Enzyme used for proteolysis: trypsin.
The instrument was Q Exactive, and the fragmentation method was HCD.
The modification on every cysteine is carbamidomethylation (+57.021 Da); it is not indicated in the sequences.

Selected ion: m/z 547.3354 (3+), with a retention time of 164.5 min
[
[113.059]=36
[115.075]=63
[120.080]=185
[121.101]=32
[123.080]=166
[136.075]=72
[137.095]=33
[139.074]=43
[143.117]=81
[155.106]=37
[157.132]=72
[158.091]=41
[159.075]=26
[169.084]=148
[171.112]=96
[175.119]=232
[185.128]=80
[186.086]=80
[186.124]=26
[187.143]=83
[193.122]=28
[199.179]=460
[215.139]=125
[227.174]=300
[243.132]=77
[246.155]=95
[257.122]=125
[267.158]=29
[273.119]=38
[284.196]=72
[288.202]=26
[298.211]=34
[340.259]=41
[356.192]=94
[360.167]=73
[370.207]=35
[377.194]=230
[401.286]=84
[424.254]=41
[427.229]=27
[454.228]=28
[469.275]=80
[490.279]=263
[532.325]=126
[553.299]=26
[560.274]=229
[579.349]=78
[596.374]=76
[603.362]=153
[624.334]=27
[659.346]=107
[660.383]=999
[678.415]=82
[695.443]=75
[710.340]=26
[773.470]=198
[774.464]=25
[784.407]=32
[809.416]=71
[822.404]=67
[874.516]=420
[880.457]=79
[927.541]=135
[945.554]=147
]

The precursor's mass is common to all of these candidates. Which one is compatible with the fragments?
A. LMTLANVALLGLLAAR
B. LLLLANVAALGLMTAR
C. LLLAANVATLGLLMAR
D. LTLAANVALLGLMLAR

C; LLLAANVATLGLLMAR. In terms of matched b and y ions, the counts are 3 for A, 4 for B, 13 for C and 7 for D.

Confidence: very high
Fragment ions: y1 175.119, y2 246.155, y3 377.194, y4 490.279, y5 603.362, y6 660.383, y7 773.470, y8 874.516, y9 945.554, b2 227.174, b3 340.259, b6 596.374, b7 695.443, y1-NH3 158.091, y3-NH3 360.167, y9-H2O 927.541, b6-NH3 579.349, b7-NH3 678.415, a2 199.179, int VA-CO 143.117, int LA-CO 157.132, int VA 171.112, int LA 185.128, int AN 186.086, int TL-CO 187.143, int TL 215.139, int AAN 257.122, int LGL 284.196, int LLA 298.211, int AANV 356.192, int LAAN 370.207